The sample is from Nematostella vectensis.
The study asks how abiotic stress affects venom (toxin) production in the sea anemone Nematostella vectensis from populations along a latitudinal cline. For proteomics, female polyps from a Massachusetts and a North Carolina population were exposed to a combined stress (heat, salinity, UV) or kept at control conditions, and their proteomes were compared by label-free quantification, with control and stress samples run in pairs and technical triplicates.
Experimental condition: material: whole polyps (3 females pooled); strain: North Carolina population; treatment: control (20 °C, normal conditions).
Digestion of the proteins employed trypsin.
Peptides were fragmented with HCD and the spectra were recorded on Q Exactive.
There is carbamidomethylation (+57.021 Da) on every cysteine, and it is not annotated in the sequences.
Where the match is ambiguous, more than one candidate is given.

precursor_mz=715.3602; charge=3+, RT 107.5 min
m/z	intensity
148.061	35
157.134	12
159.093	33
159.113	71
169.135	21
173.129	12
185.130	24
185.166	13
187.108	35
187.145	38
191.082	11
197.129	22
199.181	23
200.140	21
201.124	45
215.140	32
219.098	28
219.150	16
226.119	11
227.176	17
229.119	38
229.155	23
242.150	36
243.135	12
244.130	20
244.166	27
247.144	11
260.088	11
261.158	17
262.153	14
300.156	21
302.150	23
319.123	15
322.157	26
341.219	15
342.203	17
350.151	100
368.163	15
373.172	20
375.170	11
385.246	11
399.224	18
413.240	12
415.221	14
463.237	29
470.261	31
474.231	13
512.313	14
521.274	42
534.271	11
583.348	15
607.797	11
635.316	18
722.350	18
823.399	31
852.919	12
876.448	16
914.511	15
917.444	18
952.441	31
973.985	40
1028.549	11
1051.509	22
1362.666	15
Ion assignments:
- a2+, 159.11
- b2+, 187.11
- b3-H2O+, 226.12
- b3+, 244.13
- y2+, 261.16
- internal IVE, 342.20
- internal GYF, 368.16
- internal NPY, 375.17
- y4+, 521.27
- y5+, 635.32
- y6+, 722.35
- y7+, 823.40
- y8+, 952.44
- y9+, 1051.51
Call: SVGYFVEPTIVETSNPYNK - 99%
Mods: none
Monoisotopic mass: 2143.0474 Da
Precursor mass error: +5.3 ppm
Matched intensity: 25%
Bonds covered: 9 of 18
Source protein: Multifunctional fusion protein (NEMVEDRAFT_v1g186547, A7S7A5)
Position in protein: 414-432
Precursor neutral mass: 2143.059 Da
Stretches of unproven order: S1-V2, Y4-I10, P16-Y17, N18-K19